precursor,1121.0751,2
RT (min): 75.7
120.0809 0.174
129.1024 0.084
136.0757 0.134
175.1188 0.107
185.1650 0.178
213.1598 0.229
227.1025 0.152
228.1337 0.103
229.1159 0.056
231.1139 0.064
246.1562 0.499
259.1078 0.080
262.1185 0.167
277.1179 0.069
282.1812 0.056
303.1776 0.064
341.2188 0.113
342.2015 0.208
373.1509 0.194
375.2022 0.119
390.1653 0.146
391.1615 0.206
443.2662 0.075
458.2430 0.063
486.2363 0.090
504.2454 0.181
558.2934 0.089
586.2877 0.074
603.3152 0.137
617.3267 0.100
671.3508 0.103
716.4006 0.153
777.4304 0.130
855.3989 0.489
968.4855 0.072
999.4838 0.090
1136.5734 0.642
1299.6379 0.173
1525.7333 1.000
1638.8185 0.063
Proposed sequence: LVEFNLPEYPALPSFYDAR - high, 90%
Modifications: none
Molecular formula: C107H153N23O30
Monoisotopic mass: 2240.1154 Da
Intensity explained: 84%
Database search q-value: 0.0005
Protein match: Splicing factor SRp54 (Srp54, O61646)
Precursor neutral mass: 2240.136 Da
Order not fixed by the main ion series: L1-V2, F4-N5, P7-E8, P10-A11, P13-D17
Fragment matches: {"y13": 1525.73, "y10": 1136.57, "y2": 246.16, "y7": 855.40, "b2": 213.16, "b3": 342.20, "int. EFN": 391.16, "int. EFN-H2O": 373.15, "int. EFNL": 504.25, "a2": 185.17, "immonium F": 120.08, "y11": 1299.64, "int. FN": 262.12, "b6": 716.40, "int. PE": 227.10, "int. PEY": 390.17, "b5": 603.32, "immonium Y": 136.08, "int. FNL": 375.20, "y1": 175.12, "int. NL": 228.13, "int. EF-H2O": 259.11, "b5-NH3": 586.29, "y8": 968.49, "int. EF": 277.12, "y14": 1638.82, "int. PAL": 282.18}

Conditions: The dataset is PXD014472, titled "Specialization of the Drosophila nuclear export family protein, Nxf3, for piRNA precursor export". The sample was taken from Drosophila melanogaster. Sample conditions: strain: w1118; material: ovary; genotype: wild type (control); time: 3-5 days old; treatment: Nxf3 immunoprecipitation; extract: anti-Nxf3 immunoprecipitate, on-bead trypsin digest. The digestion used trypsin. The peptide ions were fragmented by HCD; the mass spectrometer was Q Exactive HF.